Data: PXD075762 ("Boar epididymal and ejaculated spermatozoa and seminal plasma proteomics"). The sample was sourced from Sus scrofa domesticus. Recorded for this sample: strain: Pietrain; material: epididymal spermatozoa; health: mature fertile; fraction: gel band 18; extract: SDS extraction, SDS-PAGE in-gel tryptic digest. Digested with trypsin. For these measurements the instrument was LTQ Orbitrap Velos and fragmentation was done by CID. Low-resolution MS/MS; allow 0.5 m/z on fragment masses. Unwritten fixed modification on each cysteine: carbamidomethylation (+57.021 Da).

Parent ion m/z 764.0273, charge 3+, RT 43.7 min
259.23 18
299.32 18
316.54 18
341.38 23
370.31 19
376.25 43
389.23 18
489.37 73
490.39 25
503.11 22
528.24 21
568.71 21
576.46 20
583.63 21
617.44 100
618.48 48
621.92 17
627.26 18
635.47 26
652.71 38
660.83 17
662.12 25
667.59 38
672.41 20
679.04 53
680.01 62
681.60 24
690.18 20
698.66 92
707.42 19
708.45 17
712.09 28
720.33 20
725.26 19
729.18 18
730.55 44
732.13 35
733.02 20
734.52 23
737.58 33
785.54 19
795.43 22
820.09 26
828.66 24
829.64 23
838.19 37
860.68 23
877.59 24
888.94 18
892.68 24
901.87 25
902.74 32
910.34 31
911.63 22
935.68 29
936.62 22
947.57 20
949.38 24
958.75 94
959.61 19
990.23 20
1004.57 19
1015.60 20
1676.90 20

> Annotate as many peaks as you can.
376.25	y3
489.37	y4
490.39	y4 isotope
617.44	y5
618.48	y5 isotope
635.47	b13++
679.04	b14++
707.42	b15++
730.55	y21+++
795.43	b8
828.66	b17-H2O++
877.59	y7
901.87	b18++
910.34	b9
1004.57	y9-NH3

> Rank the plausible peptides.
* TAAVDHEADGSTNSGIFQINSR - confident

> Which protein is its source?
Sperm acrosome membrane-associated protein 3 (A0A8D0SHU0), residues 91 to 112; the same sequence is also encoded elsewhere (other genes: 4).